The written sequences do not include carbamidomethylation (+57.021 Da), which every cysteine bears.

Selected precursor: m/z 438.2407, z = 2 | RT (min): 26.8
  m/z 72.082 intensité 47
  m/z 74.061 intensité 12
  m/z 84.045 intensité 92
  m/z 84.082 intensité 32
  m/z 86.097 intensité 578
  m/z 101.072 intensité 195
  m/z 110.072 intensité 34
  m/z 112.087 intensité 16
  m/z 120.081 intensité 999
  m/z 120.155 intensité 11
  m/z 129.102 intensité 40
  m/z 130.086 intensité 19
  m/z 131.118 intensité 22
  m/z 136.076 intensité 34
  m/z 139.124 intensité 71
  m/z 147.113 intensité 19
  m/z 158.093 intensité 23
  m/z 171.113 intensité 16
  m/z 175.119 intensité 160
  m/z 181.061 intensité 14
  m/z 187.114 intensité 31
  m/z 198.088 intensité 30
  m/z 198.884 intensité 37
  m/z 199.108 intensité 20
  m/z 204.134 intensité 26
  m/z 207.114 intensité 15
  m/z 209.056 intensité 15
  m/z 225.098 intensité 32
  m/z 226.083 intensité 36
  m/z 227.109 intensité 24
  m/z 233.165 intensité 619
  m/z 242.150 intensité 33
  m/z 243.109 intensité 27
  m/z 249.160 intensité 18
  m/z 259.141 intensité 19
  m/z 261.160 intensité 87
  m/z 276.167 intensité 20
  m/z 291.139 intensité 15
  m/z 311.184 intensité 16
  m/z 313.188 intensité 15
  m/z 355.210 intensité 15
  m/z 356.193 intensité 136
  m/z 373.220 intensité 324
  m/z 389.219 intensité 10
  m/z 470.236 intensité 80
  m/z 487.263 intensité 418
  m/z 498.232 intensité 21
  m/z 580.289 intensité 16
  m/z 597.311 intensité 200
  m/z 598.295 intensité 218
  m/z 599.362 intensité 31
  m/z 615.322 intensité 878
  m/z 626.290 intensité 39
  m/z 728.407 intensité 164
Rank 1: FLQNPTR
P(correct): 0.99
Mods: none
Calculated monoisotopic mass: 874.4661 Da
Bonds covered: 6 of 6
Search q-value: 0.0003
Measured neutral mass: 874.467 Da
Order not fixed by the main ion series: none
Fragment matches: 74.06 [imm. T], 84.05 [imm. Q-NH3], 86.10 [imm. L/I], 101.07 [imm. Q], 112.09 [imm. R-NH3], 120.08 [imm. F], 158.09 [y1-NH3], 171.11 [int(PT-CO)], 175.12 [y1], 199.11 [int(PT)], 233.17 [a2], 242.15 [int(LQ)], 243.11 [int(QN)], 259.14 [y2-NH3], 261.16 [b2], 276.17 [y2], 355.21 [y3-H2O], 356.19 [y3-NH3], 373.22 [y3], 389.22 [b3], 470.24 [y4-NH3], 487.26 [y4], 597.31 [y5-H2O], 598.30 [y5-NH3], 615.32 [y5], 728.41 [y6]

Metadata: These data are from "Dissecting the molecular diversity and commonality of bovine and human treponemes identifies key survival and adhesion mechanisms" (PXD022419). Conditions of this sample: organism: Treponema phagedenis; material: cell pellet. The protease here was trypsin. Instrument for these spectra: Q Exactive.